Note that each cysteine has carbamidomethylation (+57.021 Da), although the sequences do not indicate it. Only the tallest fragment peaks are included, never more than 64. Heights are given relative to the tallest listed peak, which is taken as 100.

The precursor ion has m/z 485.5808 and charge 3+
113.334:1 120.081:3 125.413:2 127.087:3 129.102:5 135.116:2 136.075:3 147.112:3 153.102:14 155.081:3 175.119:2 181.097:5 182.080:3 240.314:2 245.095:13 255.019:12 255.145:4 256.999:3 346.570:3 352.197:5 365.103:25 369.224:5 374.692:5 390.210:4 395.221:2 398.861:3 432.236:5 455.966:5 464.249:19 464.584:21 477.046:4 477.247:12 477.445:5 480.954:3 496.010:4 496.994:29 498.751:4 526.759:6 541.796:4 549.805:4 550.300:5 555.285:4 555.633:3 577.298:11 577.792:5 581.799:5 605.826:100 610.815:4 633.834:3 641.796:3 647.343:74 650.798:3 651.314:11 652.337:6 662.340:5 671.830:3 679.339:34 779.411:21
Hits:
- PM[+15.9949]GAFRPGAGQPPR: 90%
Modifications: oxidation on M2; Calculated monoisotopic mass: 1453.7249 Da; Error: -2.9 ppm; Intensity explained: 57%; Backbone bonds with an ion: 6 of 13; Taxon: Homo sapiens; Precursor neutral mass: 1453.721 Da; Order not fixed by the main ion series: G3-A4, F5-R6, P7-Q11
Peak identities:
Imm-F: 120.081
y1: 175.119
b2-CH4SO: 181.097
b2: 245.095
y2-NH3: 255.145
y3-NH3: 352.197
y3: 369.224
y8²⁺: 390.210
internal GAFR: 432.236
parent-CH4SO³⁺: 464.249
parent-CH4SO³⁺ iso1: 464.584
y10²⁺: 541.796
y12²⁺: 605.826
y13-CH4SO²⁺: 647.343
y13²⁺: 679.339
y8: 779.411

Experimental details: The biological source of the sample is Homo sapiens. The technique used to fragment the peptides was HCD.